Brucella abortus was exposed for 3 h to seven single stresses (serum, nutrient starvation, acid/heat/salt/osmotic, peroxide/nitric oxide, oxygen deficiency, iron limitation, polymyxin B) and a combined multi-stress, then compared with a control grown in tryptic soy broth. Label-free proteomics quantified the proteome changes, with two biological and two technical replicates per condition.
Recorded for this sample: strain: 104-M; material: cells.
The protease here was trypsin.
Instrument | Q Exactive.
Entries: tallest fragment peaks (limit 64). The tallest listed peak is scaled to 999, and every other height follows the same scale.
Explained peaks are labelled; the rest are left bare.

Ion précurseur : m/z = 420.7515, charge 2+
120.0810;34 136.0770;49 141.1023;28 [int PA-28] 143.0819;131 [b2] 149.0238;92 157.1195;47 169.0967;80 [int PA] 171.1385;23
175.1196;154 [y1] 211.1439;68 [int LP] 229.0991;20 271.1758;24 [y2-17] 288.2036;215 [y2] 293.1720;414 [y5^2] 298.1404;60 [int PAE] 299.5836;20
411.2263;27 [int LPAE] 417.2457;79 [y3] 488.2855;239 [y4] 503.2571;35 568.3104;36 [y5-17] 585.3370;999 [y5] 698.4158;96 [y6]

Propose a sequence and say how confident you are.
{"AALPAELR": 0.99}